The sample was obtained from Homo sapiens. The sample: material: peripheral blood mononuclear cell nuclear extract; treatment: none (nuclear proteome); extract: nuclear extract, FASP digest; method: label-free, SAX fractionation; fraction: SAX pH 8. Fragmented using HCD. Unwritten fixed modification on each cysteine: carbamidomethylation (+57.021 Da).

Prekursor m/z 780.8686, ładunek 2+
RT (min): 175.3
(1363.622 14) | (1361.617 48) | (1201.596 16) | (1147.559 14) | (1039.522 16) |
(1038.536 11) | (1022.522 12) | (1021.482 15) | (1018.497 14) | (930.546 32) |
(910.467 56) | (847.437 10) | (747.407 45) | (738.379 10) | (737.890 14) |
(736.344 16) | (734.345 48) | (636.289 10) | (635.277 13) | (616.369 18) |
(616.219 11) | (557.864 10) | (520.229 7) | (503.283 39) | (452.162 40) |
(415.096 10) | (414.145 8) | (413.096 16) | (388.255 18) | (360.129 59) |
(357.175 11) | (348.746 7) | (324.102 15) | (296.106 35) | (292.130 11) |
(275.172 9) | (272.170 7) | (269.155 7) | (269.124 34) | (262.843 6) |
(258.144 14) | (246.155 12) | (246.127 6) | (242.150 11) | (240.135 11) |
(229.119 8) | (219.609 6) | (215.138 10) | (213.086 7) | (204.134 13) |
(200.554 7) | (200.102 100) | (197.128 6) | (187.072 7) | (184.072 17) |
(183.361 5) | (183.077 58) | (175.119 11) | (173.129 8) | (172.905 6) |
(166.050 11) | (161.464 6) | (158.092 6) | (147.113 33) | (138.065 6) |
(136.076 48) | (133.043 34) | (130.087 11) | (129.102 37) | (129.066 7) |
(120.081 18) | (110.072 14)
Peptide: AQCYQYMLDLQK, 0.90
Modifications: only the fixed ones; Elemental formula: C68H105N17O21S2; Calculated mass: 1559.7112 Da; Precursor error: +7.3 ppm; Intensity explained: 59%; Source protein: Endophilin-B1 (SH3GLB1, Q9Y371); Protein positions: 239-250; Taxon: Homo sapiens; Order taken from the database: A1-Q2
Fragment ions: 129.10 -> y1-H2O | 130.09 -> y1-NH3 | 133.04 -> imm. C(cam) | 136.08 -> imm. Y | 147.11 -> y1 | 183.08 -> b2-NH3 | 200.10 -> b2 | 229.12 -> int LD | 242.15 -> int LQ | 258.14 -> y2-NH3 | 275.17 -> y2 | 292.13 -> int YQ | 296.11 -> int CY-CO | 324.10 -> int CY | 357.18 -> int DLQ | 360.13 -> b3 | 388.26 -> y3 | 452.16 -> int QCY | 503.28 -> y4 | 616.37 -> y5 | 736.34 -> y11-H2O²⁺ | 747.41 -> y6 | 910.47 -> y7 | 1038.54 -> y8 | 1201.60 -> y9 | 1361.62 -> y10